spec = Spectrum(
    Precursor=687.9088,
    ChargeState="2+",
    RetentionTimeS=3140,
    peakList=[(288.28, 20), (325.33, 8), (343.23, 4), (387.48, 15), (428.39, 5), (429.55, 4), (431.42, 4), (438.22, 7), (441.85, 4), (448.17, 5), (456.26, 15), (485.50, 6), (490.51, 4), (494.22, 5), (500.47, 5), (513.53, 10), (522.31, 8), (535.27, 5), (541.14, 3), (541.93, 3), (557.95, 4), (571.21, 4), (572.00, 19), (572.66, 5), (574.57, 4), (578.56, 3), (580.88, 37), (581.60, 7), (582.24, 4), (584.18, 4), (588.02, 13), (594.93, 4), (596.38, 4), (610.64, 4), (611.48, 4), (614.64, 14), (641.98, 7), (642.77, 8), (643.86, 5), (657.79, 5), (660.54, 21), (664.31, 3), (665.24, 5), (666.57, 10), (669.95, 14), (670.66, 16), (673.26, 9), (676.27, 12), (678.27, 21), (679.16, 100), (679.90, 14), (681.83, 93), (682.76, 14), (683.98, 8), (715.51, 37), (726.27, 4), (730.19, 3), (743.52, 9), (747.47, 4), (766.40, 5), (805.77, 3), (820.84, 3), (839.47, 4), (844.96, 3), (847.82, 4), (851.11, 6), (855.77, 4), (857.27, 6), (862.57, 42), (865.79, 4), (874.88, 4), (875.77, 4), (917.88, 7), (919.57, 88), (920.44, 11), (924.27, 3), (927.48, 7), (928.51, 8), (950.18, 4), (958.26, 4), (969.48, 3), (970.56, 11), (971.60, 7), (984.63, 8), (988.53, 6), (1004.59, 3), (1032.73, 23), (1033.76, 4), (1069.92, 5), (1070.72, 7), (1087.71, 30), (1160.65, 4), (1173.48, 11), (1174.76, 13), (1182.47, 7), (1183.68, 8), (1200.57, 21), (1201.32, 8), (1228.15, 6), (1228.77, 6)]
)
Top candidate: LTQLGFTNLVLR, probability 99%
Theoretical neutral mass: 1373.8031 Da
Error: -0.0 ppm
Bonds covered: 9 of 11
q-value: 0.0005
Assigned peaks:
  288.28 y2
  325.33 b3-H2O
  343.23 b3
  387.48 y3
  428.39 a4
  456.26 b4
  500.47 y4
  513.53 b5
  572.00 y10-H2O++
  580.88 y10++
  614.64 y5
  660.54 b6
  679.16 precursor-H2O++
  715.51 y6
  743.52 b7-H2O
  862.57 y7
  919.57 y8
  920.44 y8 iso1
  970.56 b9-H2O
  988.53 b9
  1032.73 y9
  1033.76 y9 iso1
  1070.72 b10-NH3
  1087.71 b10
  1183.68 b11-NH3

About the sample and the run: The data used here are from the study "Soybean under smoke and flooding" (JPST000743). Cleaved with trypsin. Data were collected on LTQ Orbitrap. MS2 resolution: low (0.5 m/z tolerance).